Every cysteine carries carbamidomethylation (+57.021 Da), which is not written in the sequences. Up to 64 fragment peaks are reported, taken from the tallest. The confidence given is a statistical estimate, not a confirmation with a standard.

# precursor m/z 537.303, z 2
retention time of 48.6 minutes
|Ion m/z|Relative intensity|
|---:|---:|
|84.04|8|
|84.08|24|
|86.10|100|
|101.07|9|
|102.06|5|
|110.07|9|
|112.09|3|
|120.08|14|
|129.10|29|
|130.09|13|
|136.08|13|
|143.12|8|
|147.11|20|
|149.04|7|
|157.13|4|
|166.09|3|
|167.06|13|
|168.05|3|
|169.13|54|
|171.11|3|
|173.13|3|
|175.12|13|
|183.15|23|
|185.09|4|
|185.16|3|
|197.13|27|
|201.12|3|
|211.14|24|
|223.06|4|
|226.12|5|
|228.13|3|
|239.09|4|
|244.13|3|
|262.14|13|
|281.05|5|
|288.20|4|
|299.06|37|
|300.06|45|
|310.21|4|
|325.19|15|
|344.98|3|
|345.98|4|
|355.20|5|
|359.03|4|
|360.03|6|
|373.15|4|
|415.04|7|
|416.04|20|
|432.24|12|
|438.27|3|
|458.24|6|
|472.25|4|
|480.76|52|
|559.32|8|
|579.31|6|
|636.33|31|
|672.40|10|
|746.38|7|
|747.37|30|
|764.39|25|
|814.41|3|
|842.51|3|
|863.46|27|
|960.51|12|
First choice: LPVQGFGLDK (confidence 0.99)
Elemental formula: C50H80N12O14; Calculated mass: 1072.5917 Da; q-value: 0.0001; Observed mass: 1072.591 Da; Order not shown by the fragments: G7-L8
Peak annotations:
- Q-17 immonium, 84.04
- K-17 immonium, 84.08
- L/I immonium, 86.10
- Q immonium, 101.07
- F immonium, 120.08
- y1-18, 129.10
- y1-17, 130.09
- int. GL-28, 143.12
- y1, 147.11
- int. PV-28, 169.13
- int. GL, 171.11
- a2, 183.15
- int. PV, 197.13
- b2, 211.14
- int. VQ, 228.13
- y2-18, 244.13
- y2, 262.14
- b3, 310.21
- int. PVQ, 325.19
- y4, 432.24
- b4, 438.27
- y9-17(2+), 472.25
- y9(2+), 480.76
- y5, 579.31
- y6, 636.33
- y7-18, 746.38
- y7-17, 747.37
- y7, 764.39
- y8, 863.46
- y9, 960.51

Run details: Sample: Moorella thermoacetica ATCC 39073. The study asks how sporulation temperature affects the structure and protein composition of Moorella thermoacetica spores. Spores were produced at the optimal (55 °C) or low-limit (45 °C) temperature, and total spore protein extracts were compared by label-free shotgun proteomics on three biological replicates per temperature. Conditions of this sample: strain: ATCC 39073; material: spores; treatment: sporulation at 55 °C; medium: meat liver agar; extract: total spore protein extract. enzyme=trypsin. Tandem mass spectra were obtained on Exactive Plus by means of HCD fragmentation.